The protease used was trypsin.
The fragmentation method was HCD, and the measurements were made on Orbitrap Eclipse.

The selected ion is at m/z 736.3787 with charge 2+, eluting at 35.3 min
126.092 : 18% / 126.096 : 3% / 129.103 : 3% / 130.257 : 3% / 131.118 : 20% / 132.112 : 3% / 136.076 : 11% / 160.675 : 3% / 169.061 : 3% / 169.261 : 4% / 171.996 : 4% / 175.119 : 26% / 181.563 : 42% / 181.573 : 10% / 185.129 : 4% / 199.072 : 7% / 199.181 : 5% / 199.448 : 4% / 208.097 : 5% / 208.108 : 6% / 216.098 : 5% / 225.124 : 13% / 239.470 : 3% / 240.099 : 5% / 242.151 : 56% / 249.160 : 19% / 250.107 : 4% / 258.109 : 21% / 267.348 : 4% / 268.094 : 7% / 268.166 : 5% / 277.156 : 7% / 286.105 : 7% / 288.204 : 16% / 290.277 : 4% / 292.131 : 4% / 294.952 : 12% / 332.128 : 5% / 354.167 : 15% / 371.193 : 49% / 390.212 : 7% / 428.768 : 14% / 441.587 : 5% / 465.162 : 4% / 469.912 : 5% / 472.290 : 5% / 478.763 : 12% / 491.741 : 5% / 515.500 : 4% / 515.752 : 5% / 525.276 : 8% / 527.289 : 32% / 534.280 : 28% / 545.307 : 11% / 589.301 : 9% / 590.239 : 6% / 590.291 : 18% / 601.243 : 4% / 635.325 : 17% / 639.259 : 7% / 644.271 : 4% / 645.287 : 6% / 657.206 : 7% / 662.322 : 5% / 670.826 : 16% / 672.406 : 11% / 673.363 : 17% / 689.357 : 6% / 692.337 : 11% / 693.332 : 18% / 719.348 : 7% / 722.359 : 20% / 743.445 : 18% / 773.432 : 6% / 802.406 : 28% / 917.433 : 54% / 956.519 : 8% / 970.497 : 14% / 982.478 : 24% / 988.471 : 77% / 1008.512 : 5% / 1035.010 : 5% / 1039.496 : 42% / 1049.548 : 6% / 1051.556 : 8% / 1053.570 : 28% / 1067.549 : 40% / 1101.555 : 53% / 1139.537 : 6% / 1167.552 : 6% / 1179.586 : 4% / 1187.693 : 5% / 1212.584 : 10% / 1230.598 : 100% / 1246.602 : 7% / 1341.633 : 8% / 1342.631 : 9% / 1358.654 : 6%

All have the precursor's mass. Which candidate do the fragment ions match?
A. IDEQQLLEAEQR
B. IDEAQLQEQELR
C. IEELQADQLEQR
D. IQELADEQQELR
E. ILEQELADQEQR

D
For the b and y ions, the match counts are 2 for A, 5 for B, 4 for C, 12 for D and 3 for E.

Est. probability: 0.99
Matched peaks: 175.119 = y(1) | 185.129 = int. LA | 225.124 = b(2)-NH3 | 240.099 = int. QE-H2O | 242.151 = b(2) | 258.109 = int. QE | 288.204 = y(2) | 354.167 = b(3)-NH3 | 371.193 = b(3) | 527.289 = y(4)-H2O | 545.307 = y(4) | 670.826 = y(11)-H2O 2+ | 673.363 = y(5) | 802.406 = y(6) | 917.433 = y(7) | 988.471 = y(8) | 1101.555 = y(9) | 1212.584 = y(10)-H2O | 1230.598 = y(10) | 1341.633 = y(11)-NH3 | 1342.631 = y(11)-NH3 M+1 | 1358.654 = y(11)